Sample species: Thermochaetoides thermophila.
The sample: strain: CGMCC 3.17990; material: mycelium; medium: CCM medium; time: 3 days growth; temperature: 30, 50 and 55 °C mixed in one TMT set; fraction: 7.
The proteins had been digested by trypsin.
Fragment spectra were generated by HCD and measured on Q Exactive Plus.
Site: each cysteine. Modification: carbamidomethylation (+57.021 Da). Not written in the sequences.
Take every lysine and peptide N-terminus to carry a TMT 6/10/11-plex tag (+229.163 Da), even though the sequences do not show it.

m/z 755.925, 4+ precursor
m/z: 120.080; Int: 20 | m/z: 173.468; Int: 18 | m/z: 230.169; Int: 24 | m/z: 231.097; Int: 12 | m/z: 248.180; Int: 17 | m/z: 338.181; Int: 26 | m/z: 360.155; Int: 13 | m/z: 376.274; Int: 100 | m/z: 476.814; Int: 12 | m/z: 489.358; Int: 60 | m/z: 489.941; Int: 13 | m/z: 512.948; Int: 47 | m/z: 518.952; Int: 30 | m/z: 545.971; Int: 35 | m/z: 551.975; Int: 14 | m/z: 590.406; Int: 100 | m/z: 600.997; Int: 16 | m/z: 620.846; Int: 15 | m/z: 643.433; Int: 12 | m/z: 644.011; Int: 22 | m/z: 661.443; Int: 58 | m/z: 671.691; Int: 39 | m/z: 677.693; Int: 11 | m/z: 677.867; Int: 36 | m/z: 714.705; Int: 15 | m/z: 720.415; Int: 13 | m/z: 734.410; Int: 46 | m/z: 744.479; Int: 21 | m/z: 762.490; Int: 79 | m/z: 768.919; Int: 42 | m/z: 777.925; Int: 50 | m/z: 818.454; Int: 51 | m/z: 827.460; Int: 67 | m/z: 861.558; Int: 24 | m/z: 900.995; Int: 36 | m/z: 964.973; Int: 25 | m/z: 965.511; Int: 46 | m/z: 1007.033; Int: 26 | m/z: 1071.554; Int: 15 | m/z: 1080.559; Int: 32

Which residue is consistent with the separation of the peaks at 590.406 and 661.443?
The difference is 71.037, which corresponds to alanine (A), residue mass 71.037.

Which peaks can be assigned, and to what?
376.274 (y1) | 489.358 (y2) | 590.406 (y3) | 661.443 (y4) | 762.490 (y5) | 861.558 (y6) | 620.846 (b6^2) | 677.867 (b7^2) | 734.410 (b8^2) | 489.941 (b8^3) | 777.925 (b9^2) | 518.952 (b9^3) | 827.460 (b10^2) | 551.975 (b10^3) | 900.995 (b11^2) | 600.997 (b11^3) | 965.511 (b12^2) | 644.011 (b12^3) | 677.693 (b13^3) | 1080.559 (b14^2) | 643.433 (y4-H2O) | 744.479 (y5-H2O) | 768.919 (b9-H2O^2) | 818.454 (b10-H2O^2) | 1007.033 (b13-H2O^2) | 1071.554 (b14-H2O^2) | 231.097 (int(ET)) | 120.080 (imm(F)) | 230.169 (tag ion)

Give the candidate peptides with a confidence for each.
KCLNHENISVFETEVTATIK - very likely, 90%

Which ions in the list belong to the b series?
b6, b7, b8, b9, b10, b11, b12, b13 and b14.

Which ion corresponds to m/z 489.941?
That peak, m/z 489.941, is b8^3: the first 8 residues (KCLNHENI), charge 3+.

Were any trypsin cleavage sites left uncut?
1, located after K1.

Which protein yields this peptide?
Squalene monooxygenase (CTHT_0032780, G0S5A1, Chaetomium thermophilum), residues 147 to 166.